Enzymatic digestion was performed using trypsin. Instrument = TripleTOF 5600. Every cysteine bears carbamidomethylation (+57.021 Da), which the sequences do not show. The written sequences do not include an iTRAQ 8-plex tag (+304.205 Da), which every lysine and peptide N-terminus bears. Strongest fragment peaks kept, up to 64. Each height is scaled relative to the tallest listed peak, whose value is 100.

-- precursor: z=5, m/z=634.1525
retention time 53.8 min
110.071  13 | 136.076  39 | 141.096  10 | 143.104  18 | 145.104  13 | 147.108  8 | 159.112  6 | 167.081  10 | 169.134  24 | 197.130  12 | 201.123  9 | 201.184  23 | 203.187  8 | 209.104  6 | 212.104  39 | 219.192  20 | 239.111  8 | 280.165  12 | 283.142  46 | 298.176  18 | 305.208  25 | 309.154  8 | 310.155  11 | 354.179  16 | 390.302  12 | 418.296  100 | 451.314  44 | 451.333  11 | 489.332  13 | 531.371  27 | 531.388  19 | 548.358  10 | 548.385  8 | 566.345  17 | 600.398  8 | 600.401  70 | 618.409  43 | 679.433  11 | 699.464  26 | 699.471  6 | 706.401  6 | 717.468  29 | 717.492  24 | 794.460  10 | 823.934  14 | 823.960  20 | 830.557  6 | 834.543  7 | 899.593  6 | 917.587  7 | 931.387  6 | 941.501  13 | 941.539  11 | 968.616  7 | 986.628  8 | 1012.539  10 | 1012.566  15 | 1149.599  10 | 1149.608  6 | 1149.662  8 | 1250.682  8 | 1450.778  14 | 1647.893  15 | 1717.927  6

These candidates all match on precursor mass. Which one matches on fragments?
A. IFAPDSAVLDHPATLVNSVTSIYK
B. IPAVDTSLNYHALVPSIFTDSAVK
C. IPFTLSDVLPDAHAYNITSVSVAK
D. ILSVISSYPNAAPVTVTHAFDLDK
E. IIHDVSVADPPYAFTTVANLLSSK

The answer is D. Match counts for b and y ions: 2 for A, 2 for B, 2 for C, 17 for D and 3 for E.

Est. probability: 99%
Peak assignments: 451.314 [y1] | 566.345 [y2] | 679.433 [y3] | 794.460 [y4] | 941.539 [y5] | 1012.566 [y6] | 1149.608 [y7] | 1250.682 [y8] | 1450.778 [y10] | 823.960 [y12++] | 1717.927 [y13] | 418.296 [b1] | 531.388 [b2] | 618.409 [b3] | 717.492 [b4] | 830.557 [b5] | 917.587 [b6] | 600.401 [b3-H2O] | 699.471 [b4-H2O] | 899.593 [b6-H2O] | 986.628 [b7-H2O] | 1149.662 [b8-H2O] | 390.302 [a1] | 169.134 [internal-PV-CO] | 197.130 [internal-PV] | 201.123 [internal-LS] | 209.104 [internal-HA] | 212.104 [internal-PN] | 280.165 [internal-PVT-H2O] | 283.142 [internal-PNA] | 298.176 [internal-PVT] | 354.179 [internal-PNAA] | 110.071 [imm(H)] | 136.076 [imm(Y)]